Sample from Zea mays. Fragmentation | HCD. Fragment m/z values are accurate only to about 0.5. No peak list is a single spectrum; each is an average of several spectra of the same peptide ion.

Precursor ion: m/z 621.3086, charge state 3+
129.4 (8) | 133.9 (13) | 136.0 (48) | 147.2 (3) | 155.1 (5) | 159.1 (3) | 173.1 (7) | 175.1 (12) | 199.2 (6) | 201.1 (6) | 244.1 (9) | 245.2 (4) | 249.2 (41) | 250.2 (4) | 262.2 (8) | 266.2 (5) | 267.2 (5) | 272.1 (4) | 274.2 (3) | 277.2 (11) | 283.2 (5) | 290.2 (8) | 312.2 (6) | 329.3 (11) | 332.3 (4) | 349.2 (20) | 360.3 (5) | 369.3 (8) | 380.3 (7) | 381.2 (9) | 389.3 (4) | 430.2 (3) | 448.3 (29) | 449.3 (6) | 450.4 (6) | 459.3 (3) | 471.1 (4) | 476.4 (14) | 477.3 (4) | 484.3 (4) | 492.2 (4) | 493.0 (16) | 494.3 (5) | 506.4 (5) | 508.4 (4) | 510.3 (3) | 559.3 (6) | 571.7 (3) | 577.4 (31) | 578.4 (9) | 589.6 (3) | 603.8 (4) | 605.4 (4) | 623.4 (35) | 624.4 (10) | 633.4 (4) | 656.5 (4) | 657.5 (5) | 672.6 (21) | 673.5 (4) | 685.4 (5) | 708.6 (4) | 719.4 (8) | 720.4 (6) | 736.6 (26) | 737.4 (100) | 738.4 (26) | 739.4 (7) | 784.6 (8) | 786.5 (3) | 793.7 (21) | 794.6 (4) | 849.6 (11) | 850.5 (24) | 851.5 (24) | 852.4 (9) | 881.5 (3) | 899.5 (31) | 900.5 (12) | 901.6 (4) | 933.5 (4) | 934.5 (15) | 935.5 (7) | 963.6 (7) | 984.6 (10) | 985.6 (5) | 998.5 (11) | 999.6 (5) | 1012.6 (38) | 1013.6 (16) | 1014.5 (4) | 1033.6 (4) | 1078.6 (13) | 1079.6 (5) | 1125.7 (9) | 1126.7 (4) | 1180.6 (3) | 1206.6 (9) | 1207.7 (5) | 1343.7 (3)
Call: YILEHQDLIC[Carbamidomethyl]EVSSR
Probability correct: 99%
PTMs: carbamidomethylation on C10
Cleavages seen: 12 of 14
Stretches of unproven order: Y1-I2, L3-E4
Matched peaks: 136.0 = Y immonium, 175.1 = y1, 244.1 = y2-H2O, 249.2 = a2, 262.2 = y2, 277.2 = b2, 332.3 = y3-NH3, 349.2 = y3, 448.3 = y4, 449.3 = y4+i, 559.3 = y5-H2O, 577.4 = y5, 578.4 = y5+i, 603.8 = y10²⁺, 656.5 = b5, 672.6 = y11²⁺, 719.4 = y6-H2O, 737.4 = y6, 738.4 = y6+i, 793.7 = y13²⁺, 899.5 = b7, 900.5 = b7+i, 963.6 = y8, 1012.6 = b8, 1013.6 = b8+i, 1078.6 = y9, 1079.6 = y9+i, 1125.7 = b9, 1126.7 = b9+i, 1206.6 = y10, 1207.7 = y10+i, 1343.7 = y11